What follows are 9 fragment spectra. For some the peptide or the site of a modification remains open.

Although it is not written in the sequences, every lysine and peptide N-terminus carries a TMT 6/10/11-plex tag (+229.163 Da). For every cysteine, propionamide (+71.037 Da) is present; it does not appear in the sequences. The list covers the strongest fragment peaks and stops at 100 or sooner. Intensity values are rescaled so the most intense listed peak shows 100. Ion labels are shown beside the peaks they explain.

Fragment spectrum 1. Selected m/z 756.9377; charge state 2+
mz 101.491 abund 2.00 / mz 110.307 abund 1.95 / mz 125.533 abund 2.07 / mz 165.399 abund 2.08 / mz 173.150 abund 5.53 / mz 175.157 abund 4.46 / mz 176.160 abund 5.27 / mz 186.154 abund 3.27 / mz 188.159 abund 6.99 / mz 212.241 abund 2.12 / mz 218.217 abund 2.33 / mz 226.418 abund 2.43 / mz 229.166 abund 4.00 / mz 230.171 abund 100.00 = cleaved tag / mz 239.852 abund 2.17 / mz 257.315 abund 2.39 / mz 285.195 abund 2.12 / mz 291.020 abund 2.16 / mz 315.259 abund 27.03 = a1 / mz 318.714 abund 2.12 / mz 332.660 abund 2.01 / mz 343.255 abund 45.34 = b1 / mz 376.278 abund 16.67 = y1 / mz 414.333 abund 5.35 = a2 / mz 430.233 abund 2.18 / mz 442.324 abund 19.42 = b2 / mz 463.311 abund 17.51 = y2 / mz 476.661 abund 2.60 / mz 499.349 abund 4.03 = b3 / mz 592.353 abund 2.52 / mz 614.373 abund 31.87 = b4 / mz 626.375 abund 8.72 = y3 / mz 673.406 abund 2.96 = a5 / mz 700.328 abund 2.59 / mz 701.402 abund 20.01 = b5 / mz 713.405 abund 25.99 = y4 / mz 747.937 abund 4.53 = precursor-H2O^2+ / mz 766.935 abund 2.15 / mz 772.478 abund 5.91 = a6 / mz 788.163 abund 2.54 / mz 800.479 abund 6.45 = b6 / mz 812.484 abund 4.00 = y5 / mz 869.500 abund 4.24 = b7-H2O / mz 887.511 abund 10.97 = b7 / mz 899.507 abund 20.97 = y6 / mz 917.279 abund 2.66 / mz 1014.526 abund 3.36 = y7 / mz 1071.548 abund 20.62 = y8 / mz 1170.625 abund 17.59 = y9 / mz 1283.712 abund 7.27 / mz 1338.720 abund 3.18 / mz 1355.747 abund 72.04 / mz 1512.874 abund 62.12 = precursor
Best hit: LVGDSVSYSK, probability 99%
Precursor error: +0.5 ppm
Backbone bonds with an ion: 9 of 9
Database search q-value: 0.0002
Observed mass: 1511.861 Da

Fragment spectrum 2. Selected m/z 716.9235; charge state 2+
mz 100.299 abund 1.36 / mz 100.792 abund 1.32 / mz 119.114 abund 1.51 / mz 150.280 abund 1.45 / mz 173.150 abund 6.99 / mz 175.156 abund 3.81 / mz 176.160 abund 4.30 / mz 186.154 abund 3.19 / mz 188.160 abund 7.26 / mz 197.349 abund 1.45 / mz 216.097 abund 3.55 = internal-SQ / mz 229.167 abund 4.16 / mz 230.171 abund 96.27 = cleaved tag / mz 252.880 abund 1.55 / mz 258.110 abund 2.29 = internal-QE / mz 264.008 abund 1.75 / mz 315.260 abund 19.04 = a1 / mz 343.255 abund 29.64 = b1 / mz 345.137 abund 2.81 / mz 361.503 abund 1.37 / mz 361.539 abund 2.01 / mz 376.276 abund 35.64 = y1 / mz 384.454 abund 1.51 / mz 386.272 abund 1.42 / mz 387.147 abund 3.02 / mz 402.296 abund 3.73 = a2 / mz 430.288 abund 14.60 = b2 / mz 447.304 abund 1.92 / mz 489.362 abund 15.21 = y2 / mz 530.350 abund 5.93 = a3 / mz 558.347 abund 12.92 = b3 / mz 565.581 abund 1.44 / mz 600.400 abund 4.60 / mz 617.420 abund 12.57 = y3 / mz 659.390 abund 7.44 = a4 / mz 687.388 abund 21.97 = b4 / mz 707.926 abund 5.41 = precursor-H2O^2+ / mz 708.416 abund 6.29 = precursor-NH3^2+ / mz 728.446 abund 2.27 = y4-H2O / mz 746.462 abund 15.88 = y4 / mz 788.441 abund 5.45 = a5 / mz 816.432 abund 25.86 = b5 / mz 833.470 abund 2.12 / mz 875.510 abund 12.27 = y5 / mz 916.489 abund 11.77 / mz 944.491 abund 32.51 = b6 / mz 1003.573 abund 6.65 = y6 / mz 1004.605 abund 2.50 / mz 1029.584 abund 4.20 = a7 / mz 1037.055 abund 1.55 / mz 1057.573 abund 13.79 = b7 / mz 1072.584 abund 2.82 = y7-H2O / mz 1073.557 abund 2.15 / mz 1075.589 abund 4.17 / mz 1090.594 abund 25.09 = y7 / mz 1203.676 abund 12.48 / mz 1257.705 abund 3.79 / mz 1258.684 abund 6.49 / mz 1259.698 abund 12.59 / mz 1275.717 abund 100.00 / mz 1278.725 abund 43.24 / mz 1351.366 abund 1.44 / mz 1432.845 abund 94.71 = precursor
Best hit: LSQEEQLK, probability 99%
Precursor error: -1.0 ppm
Backbone bonds with an ion: 7 of 7
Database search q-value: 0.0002
Observed mass: 1431.832 Da

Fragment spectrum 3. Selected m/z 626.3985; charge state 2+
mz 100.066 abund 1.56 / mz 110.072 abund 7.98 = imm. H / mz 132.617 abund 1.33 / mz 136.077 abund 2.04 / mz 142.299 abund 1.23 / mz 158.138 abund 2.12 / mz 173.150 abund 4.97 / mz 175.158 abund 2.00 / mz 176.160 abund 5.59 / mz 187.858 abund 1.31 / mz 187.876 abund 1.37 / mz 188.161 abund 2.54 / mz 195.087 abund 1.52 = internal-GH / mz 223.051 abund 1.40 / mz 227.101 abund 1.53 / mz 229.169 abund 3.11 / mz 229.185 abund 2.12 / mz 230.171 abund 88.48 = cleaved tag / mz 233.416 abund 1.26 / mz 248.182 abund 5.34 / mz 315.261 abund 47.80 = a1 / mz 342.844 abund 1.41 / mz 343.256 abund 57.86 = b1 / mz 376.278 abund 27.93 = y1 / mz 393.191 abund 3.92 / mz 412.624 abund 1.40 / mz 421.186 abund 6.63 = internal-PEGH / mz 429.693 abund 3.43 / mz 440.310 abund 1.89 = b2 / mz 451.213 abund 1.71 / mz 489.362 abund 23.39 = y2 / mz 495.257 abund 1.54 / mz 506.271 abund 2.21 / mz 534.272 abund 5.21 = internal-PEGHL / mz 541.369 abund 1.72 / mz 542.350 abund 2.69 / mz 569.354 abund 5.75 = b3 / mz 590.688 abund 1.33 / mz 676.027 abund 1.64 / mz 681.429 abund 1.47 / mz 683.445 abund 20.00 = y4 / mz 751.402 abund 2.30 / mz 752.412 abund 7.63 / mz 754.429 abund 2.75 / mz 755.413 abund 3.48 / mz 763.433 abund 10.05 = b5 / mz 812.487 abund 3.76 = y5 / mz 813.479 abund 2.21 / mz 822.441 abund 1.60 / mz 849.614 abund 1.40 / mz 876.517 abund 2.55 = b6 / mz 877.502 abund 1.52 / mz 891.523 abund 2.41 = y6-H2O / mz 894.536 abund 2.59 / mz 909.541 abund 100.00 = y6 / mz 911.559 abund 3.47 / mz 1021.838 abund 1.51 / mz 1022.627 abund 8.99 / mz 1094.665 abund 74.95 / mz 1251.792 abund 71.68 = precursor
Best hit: LPEGHLK, probability 90%
Precursor error: +5.7 ppm
Backbone bonds with an ion: 5 of 6
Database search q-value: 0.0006
Observed mass: 1250.782 Da

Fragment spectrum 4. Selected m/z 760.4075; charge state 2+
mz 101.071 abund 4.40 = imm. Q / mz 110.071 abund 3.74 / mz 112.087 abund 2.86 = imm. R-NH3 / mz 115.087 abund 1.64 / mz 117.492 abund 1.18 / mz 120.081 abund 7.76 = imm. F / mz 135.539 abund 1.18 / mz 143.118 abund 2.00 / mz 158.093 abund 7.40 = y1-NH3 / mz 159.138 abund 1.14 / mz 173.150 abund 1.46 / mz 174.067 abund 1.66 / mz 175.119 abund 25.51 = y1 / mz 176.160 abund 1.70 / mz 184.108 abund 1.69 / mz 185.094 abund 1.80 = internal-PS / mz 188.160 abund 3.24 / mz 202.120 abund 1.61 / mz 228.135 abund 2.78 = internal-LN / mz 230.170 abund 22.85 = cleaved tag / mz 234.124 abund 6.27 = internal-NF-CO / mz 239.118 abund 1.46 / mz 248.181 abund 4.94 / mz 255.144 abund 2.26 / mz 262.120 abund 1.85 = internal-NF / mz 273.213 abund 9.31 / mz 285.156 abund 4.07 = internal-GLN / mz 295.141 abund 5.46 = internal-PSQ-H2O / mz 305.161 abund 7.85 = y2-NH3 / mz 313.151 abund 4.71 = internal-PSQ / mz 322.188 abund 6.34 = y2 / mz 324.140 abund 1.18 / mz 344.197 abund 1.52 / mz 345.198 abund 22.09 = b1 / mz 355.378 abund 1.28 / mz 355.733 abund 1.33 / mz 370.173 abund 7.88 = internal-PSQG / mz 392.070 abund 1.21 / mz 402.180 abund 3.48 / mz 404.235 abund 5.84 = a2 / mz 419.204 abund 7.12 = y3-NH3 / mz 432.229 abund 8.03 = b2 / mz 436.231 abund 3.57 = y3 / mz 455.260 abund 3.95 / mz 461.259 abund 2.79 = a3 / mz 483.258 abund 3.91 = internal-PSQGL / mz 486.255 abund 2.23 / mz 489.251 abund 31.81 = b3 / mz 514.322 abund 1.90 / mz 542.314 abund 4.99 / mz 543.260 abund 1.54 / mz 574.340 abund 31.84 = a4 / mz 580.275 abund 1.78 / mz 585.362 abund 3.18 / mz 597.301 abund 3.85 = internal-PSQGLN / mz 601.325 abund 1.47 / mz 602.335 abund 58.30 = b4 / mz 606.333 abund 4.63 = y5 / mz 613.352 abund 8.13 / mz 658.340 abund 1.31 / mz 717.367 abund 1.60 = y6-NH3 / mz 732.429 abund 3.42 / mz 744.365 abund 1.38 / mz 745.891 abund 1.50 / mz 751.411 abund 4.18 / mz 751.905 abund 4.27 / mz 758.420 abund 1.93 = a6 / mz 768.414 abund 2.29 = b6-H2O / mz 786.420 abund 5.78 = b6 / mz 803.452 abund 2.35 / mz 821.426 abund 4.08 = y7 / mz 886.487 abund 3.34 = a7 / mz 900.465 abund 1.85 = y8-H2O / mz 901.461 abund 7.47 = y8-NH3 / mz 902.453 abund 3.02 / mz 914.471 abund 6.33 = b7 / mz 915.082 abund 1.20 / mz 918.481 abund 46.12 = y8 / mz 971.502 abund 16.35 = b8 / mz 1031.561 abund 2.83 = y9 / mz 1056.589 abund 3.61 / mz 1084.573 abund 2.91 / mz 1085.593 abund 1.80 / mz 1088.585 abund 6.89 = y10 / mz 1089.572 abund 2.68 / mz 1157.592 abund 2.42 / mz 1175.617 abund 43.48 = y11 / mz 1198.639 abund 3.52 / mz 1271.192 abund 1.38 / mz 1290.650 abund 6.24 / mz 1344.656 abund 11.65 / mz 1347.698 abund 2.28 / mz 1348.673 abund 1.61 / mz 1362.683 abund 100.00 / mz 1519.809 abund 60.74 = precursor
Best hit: DSGLPSQGLNFR, probability 99%
Precursor error: +0.7 ppm
Backbone bonds with an ion: 11 of 11
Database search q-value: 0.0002
Observed mass: 1518.800 Da

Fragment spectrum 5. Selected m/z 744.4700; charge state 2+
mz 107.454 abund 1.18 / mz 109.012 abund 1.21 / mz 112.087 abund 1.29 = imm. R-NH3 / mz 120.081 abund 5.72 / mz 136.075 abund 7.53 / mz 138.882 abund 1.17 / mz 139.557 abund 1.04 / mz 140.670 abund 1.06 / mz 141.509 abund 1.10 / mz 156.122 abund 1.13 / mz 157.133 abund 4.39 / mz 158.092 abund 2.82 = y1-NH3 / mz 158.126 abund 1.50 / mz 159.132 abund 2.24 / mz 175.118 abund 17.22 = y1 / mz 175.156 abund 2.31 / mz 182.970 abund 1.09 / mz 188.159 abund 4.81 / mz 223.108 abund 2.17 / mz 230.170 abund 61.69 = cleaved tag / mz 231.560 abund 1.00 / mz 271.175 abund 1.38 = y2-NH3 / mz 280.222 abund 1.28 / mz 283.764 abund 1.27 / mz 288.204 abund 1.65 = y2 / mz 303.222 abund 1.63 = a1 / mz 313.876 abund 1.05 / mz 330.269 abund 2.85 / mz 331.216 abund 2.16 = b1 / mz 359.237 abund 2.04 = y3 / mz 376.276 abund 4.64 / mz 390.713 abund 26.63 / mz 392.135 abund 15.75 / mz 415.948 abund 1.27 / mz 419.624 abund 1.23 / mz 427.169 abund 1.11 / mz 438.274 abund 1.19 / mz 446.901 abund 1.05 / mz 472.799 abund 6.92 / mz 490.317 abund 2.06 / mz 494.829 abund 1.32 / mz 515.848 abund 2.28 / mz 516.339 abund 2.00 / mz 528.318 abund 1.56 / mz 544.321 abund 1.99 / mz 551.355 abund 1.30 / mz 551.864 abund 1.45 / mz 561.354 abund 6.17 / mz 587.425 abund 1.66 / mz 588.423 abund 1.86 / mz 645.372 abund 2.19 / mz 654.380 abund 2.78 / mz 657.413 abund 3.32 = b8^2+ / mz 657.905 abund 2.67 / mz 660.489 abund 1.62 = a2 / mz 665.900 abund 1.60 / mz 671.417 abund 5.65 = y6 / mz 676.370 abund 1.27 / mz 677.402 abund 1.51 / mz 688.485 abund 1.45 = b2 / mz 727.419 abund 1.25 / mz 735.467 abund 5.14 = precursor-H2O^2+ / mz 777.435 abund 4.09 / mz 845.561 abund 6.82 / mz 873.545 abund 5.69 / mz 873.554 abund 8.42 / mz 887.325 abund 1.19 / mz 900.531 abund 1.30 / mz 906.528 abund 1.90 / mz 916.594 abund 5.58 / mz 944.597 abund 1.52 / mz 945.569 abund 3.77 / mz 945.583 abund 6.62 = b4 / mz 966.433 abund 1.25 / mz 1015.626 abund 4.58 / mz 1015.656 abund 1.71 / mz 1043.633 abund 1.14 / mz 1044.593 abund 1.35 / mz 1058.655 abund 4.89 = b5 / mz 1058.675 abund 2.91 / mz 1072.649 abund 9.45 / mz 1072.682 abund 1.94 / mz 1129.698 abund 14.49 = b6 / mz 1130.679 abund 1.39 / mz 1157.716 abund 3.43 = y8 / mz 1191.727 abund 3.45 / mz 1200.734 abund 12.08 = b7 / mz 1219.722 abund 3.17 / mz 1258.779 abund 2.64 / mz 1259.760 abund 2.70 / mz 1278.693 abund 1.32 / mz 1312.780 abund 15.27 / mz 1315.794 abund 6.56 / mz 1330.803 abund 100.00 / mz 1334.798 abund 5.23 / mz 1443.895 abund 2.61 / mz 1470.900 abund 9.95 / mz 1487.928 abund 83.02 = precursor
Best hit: TKEQLAALR, probability 90%
Precursor error: +1.2 ppm
Backbone bonds with an ion: 8 of 8
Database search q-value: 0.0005
Observed mass: 1486.925 Da

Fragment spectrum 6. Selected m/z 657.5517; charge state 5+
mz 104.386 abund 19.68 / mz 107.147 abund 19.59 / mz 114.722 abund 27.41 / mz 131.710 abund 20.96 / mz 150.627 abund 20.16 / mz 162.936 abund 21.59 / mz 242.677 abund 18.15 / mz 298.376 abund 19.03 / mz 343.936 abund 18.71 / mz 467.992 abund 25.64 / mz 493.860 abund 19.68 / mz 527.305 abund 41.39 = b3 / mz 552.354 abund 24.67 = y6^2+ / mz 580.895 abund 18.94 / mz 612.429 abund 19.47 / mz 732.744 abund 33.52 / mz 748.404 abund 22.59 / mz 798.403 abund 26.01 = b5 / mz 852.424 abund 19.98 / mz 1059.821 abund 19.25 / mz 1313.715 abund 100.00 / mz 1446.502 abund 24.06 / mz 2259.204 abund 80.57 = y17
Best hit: EPAPCVQPPTVEANAM[Oxidation]QTGDKTPK, probability 60%; anything else, probability 40%
Observed mass: 3282.722 Da

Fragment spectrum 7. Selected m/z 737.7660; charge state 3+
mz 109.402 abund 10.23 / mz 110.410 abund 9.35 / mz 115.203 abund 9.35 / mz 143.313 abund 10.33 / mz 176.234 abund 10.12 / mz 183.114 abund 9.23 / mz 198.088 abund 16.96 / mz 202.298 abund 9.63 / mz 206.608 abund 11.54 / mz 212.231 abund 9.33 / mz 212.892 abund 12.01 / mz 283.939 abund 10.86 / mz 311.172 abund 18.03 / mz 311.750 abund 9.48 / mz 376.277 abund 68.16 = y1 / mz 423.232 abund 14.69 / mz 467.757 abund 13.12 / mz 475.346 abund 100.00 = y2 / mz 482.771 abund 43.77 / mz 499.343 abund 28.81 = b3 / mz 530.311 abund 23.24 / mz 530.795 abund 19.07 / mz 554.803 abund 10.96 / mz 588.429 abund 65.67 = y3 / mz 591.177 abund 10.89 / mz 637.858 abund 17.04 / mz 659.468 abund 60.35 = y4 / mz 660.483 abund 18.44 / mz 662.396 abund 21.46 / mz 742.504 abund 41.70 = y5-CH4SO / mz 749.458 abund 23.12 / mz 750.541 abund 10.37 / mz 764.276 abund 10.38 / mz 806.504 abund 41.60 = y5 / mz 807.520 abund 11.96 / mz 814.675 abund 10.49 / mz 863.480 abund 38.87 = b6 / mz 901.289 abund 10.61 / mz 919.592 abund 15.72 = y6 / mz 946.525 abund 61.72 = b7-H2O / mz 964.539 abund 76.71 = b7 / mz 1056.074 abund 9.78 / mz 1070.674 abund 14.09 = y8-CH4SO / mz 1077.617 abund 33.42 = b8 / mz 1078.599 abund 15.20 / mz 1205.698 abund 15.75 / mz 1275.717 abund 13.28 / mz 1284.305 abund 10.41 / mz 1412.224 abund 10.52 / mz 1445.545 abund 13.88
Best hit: AVVYSNTIQSIM[Oxidation]AIVK, probability 99%
Precursor error: +0.5 ppm
Backbone bonds with an ion: 10 of 15
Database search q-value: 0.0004
Observed mass: 2210.276 Da

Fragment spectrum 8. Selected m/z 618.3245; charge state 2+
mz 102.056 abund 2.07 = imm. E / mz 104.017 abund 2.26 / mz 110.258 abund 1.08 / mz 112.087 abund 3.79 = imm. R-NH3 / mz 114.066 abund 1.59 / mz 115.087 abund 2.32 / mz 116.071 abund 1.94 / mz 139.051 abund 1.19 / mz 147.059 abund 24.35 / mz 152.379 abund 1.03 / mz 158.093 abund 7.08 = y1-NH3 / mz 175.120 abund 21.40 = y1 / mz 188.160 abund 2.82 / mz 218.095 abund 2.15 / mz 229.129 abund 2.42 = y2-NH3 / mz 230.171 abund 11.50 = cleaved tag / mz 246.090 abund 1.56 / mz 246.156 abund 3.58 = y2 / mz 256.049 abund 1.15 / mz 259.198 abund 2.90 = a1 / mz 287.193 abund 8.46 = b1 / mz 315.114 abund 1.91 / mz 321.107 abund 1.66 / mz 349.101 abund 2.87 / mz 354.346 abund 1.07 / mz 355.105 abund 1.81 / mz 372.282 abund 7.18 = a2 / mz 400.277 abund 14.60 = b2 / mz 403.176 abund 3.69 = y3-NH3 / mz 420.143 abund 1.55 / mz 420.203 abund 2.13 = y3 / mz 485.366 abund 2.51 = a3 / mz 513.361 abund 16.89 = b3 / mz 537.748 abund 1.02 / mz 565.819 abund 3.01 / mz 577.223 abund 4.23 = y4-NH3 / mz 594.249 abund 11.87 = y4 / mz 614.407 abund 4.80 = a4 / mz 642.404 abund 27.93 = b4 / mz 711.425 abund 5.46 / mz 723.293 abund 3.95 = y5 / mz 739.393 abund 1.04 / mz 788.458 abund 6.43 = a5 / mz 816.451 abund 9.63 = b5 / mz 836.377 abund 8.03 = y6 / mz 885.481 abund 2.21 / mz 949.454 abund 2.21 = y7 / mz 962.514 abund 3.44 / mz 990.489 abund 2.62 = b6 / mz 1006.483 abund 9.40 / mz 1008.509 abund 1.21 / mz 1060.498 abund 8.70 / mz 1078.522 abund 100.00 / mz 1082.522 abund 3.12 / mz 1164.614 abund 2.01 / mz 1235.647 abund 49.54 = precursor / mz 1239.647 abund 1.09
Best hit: GLLECCAR, probability 99%
Precursor error: -1.7 ppm
Backbone bonds with an ion: 7 of 7
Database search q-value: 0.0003
Observed mass: 1234.634 Da

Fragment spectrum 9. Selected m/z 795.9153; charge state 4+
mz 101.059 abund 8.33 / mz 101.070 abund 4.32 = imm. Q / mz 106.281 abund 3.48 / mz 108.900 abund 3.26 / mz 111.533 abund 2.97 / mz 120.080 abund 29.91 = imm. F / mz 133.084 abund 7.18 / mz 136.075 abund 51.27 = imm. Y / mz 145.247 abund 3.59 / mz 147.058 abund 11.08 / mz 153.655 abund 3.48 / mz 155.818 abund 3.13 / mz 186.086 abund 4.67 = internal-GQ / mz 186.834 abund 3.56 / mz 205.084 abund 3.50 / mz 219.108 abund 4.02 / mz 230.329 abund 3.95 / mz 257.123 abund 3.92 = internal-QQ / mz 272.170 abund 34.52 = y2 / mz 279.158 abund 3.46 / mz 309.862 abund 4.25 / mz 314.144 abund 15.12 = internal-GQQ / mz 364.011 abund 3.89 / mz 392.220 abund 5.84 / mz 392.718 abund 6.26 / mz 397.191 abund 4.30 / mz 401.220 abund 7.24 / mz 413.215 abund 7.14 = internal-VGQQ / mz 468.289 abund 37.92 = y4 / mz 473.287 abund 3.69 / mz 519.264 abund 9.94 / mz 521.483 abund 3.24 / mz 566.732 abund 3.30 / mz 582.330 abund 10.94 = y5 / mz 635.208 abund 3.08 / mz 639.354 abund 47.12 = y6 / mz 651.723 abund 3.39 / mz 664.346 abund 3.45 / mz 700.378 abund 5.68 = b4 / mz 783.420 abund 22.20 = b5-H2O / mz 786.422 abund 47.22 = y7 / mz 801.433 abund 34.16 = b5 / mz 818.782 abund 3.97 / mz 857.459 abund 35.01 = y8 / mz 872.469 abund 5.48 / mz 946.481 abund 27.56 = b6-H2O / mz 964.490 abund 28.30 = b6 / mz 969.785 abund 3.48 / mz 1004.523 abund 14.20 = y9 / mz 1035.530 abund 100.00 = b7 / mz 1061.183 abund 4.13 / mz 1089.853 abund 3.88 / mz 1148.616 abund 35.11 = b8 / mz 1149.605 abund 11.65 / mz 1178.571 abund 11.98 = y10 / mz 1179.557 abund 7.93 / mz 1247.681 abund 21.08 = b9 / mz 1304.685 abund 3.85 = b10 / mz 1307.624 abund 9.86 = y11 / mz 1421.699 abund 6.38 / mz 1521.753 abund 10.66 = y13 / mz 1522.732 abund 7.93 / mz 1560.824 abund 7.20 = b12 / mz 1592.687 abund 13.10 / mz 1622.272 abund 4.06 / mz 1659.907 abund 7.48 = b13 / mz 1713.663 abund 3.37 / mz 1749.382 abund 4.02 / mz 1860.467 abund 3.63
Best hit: FPPETYALVGQQVTLECFAFGNPVPR, probability 99%
Precursor error: +0.1 ppm
Backbone bonds with an ion: 18 of 25
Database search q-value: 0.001
Observed mass: 3179.632 Da

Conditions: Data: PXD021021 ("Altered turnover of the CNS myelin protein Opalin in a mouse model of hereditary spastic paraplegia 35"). This sample is of Mus musculus origin. Myelin purified from brain by sucrose gradient; acetone precipitation, DTT reduction, acrylamide alkylation, trypsin digestion, TMTsixplex labelling, OFFGEL fractionation (12 fractions), StageTip desalting; Easy-nLC C18 60 min gradient, Orbitrap Velos HCD top10. Cleavage enzyme: trypsin. Measured on LTQ Orbitrap Velos. Charge deconvolution was applied to those fragments whose charge was readable.